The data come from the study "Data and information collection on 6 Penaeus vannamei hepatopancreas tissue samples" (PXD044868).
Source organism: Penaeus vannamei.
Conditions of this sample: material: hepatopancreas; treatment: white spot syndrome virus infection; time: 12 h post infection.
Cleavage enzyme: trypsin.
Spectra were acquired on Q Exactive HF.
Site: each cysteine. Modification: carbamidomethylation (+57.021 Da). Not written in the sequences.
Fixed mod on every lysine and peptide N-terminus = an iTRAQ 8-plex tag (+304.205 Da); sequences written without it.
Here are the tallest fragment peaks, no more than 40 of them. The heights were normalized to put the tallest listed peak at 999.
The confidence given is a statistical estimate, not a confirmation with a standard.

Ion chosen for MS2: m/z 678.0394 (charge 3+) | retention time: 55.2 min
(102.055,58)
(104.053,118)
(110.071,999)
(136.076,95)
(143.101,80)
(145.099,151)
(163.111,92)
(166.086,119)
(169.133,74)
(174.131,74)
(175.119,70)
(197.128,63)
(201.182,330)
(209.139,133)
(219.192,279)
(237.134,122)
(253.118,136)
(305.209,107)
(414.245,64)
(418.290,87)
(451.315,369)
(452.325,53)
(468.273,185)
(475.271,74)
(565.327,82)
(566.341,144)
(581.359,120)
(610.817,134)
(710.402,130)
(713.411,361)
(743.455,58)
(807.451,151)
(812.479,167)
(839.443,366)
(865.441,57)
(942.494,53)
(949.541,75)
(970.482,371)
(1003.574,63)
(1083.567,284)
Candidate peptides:
1. YIEEMIHVFDK (prob. 99%)
PTMs: only the fixed ones
Monoisotopic mass: 2031.0961 Da
Intensity explained: 68%
Bond coverage: 10 of 10
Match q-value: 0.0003
Organism: Penaeus vannamei
Order not shown by the fragments: none
Fragment assignments:
451.315 → y1
566.341 → y2
713.411 → y3
812.479 → y4
949.541 → y5
475.271 → y5 2+
468.273 → b1
581.359 → b2
710.402 → b3
839.443 → b4
970.482 → b5
1083.567 → b6
610.817 → b7 2+
942.494 → a5
209.139 → int(HV-CO)
237.134 → int(HV)
102.055 → E immonium
104.053 → M immonium
110.071 → H immonium
136.076 → Y immonium
305.209 → tag ion